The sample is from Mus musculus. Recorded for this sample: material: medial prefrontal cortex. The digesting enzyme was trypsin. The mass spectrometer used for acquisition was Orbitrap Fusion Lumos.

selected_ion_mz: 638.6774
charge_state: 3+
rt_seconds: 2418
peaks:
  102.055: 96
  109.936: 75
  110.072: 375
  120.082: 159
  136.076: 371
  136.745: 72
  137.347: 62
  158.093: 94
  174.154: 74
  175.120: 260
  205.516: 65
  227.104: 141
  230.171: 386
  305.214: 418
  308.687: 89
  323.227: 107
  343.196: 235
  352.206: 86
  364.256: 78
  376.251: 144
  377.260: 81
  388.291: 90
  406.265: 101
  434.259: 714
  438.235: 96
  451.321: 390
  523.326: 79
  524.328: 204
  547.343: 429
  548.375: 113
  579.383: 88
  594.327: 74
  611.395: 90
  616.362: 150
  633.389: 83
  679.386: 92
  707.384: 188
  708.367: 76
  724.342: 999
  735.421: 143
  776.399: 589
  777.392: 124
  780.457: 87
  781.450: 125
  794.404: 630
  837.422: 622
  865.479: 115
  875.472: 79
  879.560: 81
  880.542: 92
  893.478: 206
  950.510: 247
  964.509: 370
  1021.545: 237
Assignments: 175.120 [y1 +R], 724.342 [y7], 837.422 [y8 +I], 950.510 [y9 +I], 1021.545 [y10 +A], 434.259 [b1 +[TMTpro]-E], 547.343 [b2 +I], 707.384 [b3 +C[Carbamidomethyl]], 794.404 [b4 +S], 893.478 [b5 +V], 964.509 [b6 +A], 158.093 [y1-NH3], 776.399 [b4-H2O], 875.472 [b5-H2O], 406.265 [a1], 679.386 [a3], 865.479 [a5], 102.055 [imm(E)], 136.076 [imm(Y)], 305.214 [tag ion]
Ranking:
1. [TMTpro]-EIC[Carbamidomethyl]SVAIISGGQGYR	99%
Molecular formula: C76[13C]7H137N21[15N]2O26S
Monoisotopic mass: 1913.0001 Da
Error: +5.3 ppm
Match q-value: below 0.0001
Protein match: Rho guanine nucleotide exchange factor 10-like protein (Arhgef10l, A2AWP8)
Position in protein: 1234-1248
Protein's organism: Mus musculus
Neutral mass: 1913.010 Da
Order taken from the database: S9-Y14